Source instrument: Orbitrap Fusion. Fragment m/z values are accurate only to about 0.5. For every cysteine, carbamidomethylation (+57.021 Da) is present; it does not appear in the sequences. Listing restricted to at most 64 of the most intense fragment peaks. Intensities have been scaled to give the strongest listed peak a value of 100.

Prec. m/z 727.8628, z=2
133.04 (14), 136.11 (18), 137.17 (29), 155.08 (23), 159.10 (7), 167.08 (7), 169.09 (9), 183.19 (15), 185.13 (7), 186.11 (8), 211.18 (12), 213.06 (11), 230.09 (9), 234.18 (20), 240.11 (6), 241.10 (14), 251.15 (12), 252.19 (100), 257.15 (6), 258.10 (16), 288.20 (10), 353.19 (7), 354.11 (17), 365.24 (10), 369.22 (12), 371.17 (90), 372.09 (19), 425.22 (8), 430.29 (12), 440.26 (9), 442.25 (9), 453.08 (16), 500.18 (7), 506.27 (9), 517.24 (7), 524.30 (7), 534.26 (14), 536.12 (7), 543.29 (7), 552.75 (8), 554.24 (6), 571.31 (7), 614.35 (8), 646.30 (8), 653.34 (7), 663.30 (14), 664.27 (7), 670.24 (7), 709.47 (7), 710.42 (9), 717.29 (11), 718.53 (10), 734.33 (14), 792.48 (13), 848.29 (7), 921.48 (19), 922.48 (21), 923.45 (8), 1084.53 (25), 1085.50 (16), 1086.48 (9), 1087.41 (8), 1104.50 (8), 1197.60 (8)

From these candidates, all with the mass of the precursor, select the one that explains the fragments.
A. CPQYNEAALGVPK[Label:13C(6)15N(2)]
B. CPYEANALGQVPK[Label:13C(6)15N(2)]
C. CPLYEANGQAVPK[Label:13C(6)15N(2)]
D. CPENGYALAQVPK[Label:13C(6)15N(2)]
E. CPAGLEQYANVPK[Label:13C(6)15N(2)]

The answer is C, CPLYEANGQAVPK[Label:13C(6)15N(2)].

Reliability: 0.99
Assigned peaks: 133.04 (a1) | 136.11 (Y immonium) | 137.17 (y1-H2O) | 155.08 (y1) | 230.09 (a2) | 234.18 (y2-H2O) | 240.11 (b2-H2O) | 241.10 (b2-NH3) | 252.19 (y2) | 258.10 (b2) | 353.19 (b3-H2O) | 371.17 (b3) | 372.09 (b3 13C) | 506.27 (a4) | 534.26 (b4) | 646.30 (b5-NH3) | 663.30 (b5) | 664.27 (b5 13C) | 734.33 (b6) | 792.48 (y8) | 848.29 (b7) | 921.48 (y9) | 1084.53 (y10) | 1085.50 (y10 13C) | 1104.50 (b10) | 1197.60 (y11)